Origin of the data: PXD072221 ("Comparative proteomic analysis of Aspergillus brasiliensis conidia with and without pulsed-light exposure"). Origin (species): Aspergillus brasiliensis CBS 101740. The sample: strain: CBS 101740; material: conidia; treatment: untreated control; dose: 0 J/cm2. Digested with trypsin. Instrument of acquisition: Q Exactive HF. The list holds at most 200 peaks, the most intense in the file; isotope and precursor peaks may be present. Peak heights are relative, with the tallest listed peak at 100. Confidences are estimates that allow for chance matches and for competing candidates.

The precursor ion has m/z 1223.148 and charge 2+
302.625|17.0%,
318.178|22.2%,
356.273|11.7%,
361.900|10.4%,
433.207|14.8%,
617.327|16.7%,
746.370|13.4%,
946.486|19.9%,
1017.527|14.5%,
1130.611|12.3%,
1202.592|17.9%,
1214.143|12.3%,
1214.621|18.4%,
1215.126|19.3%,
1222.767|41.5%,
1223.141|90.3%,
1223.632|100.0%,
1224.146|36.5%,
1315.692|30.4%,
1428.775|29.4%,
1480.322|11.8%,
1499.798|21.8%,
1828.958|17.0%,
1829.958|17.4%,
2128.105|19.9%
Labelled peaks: y3 at 318.18, y4 at 433.21, y6 at 617.33, y7 at 746.37, y9 at 946.49, y10 at 1017.53, y11 at 1130.61, b10 at 1202.59, precursor-H2O²⁺ at 1214.14, precursor-NH3²⁺ at 1214.62, precursor-NH3²⁺+i at 1215.13, b11 at 1315.69, b12 at 1428.78, b13 at 1499.80, b16 at 1828.96, b16+i at 1829.96, b19 at 2128.11
Possible identities:
1) LADLFERDLEILASIEALDNGK 0.90
Calculated monoisotopic mass: 2444.2799 Da | Explained intensity: 50% | Bonds covered: 8 of 21 | Order not shown by the fragments: L1-E10, S14-I15, A17-L18, N20-K22